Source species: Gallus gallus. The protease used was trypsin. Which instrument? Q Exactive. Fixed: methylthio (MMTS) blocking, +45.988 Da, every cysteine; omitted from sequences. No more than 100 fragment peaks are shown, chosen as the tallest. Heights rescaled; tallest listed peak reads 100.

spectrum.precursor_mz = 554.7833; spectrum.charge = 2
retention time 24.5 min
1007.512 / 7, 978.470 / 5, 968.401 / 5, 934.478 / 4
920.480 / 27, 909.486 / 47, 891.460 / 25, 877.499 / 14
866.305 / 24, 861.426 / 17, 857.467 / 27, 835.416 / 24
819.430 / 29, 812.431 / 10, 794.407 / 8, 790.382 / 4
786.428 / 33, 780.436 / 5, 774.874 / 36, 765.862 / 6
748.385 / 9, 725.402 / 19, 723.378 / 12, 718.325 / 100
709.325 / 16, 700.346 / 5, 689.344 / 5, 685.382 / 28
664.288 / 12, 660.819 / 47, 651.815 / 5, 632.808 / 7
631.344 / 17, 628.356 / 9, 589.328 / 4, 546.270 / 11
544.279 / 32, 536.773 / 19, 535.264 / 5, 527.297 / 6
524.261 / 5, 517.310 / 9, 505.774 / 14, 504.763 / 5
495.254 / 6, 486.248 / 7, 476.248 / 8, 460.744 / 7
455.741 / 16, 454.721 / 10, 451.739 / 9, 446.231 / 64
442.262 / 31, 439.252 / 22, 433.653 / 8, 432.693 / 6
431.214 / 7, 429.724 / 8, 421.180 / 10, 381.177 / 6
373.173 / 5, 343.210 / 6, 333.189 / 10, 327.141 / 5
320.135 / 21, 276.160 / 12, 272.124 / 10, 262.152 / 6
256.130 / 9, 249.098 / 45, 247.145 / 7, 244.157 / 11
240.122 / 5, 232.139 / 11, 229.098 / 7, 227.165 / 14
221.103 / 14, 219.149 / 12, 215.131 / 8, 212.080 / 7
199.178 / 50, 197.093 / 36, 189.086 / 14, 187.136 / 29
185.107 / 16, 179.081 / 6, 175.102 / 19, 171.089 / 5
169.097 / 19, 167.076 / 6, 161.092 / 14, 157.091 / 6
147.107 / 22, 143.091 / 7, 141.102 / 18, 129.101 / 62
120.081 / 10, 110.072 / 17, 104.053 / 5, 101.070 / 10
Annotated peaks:
  262.152 y2 +SR
  333.189 y3 +A
  517.310 y5 +AL
  819.430 y8 +TSN
  920.480 y9 +T
  460.744 y9^2
  1007.512 y10 +S
  189.086 b2 +TS
  451.739 y9-H2O^2
  495.254 y10-H2O^2
  272.124 b3-H2O
  373.173 b4-H2O
  161.092 a2
  546.270 precursor-NH3^2
Proposed peptide: TSTTSNALASR (strong)
Modified residues: none
Elemental formula: C43H77N15O19
Monoisotopic mass: 1107.5520 Da
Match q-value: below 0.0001
From protein: Chymotrypsin like (CTRL, A0A8V0ZU28)
Location: 163-173
Taxon: Gallus gallus
Neutral mass: 1107.552 Da